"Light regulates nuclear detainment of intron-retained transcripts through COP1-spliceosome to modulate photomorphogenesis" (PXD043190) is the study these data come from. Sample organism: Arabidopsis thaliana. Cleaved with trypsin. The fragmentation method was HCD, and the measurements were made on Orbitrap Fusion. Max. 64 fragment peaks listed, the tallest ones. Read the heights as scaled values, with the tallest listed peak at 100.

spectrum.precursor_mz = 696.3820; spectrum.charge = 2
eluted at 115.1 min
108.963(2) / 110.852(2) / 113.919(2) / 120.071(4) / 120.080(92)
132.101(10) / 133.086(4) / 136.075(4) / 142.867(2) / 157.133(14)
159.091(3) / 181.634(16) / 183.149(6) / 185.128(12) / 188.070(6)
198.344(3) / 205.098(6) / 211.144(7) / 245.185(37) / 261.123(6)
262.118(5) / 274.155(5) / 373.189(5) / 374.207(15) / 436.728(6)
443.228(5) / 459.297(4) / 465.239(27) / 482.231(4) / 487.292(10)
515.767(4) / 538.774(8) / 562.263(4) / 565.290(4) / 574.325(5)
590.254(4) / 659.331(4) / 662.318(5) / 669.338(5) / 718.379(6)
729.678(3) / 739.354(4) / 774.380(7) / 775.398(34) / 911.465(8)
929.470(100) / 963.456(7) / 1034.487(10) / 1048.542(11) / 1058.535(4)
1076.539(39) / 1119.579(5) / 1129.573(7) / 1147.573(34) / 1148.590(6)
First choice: LPYLSSGGPGFALL
P(correct): 95%
Mods: none
Formula: C67H102N14O18
Error: -0.1 ppm
Intensity explained: 74%
Backbone bonds with an ion: 10 of 13
Termini: one end was not made by the enzyme
Fragment ions:
y1: 132.10
y2: 245.19
b2: 211.14
b3: 374.21
b4: 487.29
b5: 574.33
b7: 718.38
b8: 775.40
b10: 929.47
b11: 1076.54
b12: 1147.57
b10-H2O: 911.47
b11-H2O: 1058.54
b12-H2O: 1129.57
a2: 183.15
a4: 459.30
a11: 1048.54
a12: 1119.58
internal AL-CO: 157.13
internal AL: 185.13
internal GF: 205.10
internal PY: 261.12
internal PGFA: 373.19
immonium F: 120.08
immonium Y: 136.08